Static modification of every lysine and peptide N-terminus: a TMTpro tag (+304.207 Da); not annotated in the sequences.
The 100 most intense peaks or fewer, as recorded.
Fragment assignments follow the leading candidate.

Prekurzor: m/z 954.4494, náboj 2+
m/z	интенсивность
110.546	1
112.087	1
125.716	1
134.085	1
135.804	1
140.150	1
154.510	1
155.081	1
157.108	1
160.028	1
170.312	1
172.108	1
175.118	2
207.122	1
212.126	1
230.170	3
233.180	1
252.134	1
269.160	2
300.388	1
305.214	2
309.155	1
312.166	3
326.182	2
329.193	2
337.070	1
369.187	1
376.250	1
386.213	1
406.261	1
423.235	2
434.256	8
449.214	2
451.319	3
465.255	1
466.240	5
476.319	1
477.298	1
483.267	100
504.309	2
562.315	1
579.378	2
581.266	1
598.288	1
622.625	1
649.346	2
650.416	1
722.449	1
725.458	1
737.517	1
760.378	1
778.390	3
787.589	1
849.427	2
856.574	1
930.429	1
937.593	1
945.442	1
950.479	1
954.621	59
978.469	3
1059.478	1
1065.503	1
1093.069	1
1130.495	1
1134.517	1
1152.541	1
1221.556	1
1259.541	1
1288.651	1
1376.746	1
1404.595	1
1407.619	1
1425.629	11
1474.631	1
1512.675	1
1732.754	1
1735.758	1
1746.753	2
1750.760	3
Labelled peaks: 483.27 [y5], 1425.63 [b12], 434.26 [b1], 466.24 [y5-NH3], 778.39 [b5], 978.47 [b7], 312.17 [y3-NH3], 849.43 [b6], 175.12 [y1], 305.21 [whole tag], 329.19 [y3], 649.35 [b4], 1474.63 [y16], 562.32 [b3], 930.43 [y10], 406.26 [a1], 1407.62 [b12-H2O], 1065.50 [b8], 309.16 [int. PGPG], 477.30 [a2], 369.19 [y4-NH3], 945.44 [parent-H2O 2+], 155.08 [int. PG], 1152.54 [b9], 157.11 [y1-H2O], 386.21 [y4], 1259.54 [y13], 1221.56 [b10-H2O], 760.38 [b5-H2O], 950.48 [a7], 1059.48 [y11], 581.27 [y6-NH3], 1134.52 [b9-H2O], 252.13 [int. PGP], 598.29 [y6], 112.09 [immonium R-NH3]
Possible peptides:
* EAGSEAESSSADPGPGR: 0.99
Modified residues: only the fixed ones | Calculated mass: 1906.8829 Da | Error: +0.7 ppm | Share of listed intensity explained: 61% | Protein's organism: Mus musculus

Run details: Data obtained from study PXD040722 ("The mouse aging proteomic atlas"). Species of origin: Mus musculus. Enzyme: trypsin. For these measurements the instrument was Orbitrap Fusion Lumos.